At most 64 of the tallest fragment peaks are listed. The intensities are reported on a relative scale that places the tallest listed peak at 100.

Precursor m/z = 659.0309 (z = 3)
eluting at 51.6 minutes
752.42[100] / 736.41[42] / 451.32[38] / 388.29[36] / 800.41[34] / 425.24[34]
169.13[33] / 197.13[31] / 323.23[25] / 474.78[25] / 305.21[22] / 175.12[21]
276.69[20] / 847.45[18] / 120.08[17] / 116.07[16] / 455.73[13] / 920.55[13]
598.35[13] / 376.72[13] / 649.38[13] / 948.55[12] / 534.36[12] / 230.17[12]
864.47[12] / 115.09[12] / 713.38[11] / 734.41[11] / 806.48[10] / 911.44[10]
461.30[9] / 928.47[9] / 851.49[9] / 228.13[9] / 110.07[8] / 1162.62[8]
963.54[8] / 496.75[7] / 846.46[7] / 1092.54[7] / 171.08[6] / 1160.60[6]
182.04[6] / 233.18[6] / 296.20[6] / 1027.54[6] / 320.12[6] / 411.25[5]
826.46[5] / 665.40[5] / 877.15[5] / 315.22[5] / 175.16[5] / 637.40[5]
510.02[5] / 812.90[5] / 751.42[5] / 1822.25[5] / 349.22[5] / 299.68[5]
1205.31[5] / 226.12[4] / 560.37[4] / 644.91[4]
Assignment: K(tmtpro)FGDPVVQSDM(ox)K(tmtpro) (confidence 0.70); or (tmtpro)-KFGDPVVQSDM(ox)K(tmtpro) (confidence 0.30)
From protein: Heat shock 70 kDa protein 1A (HSPA1A, P0DMV8); Location: 77-88; Organism: Homo sapiens; Neutral mass: 1974.071 Da
Peak annotations under the best match: b4 752.42, y4-CH4SO 736.41, y1 451.32, y4 800.41, b5 2+ 425.24, int(PV-CO) 169.13, int(PV) 197.13, b6 2+ 474.78, tag ion 305.21, imm(F) 120.08, y5-H2O 2+ 455.73, a6 920.55, y2 598.35, b4 2+ 376.72, y3-CH4SO 649.38, b6 948.55, y2-CH4SO 534.36, y5-CH4SO 864.47, y3 713.38, b4-H2O 734.41, y5-NH3 911.44, y5 928.47, int(VQ) 228.13, y6-CH4SO 963.54, int(PVV) 296.20, y6 1027.54, int(FGD) 320.12, b3 637.40, y2 2+ 299.68

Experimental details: Biological source: Homo sapiens. The digestion used trypsin. MS2 spectra: HCD, acquired on Orbitrap Exploris 480.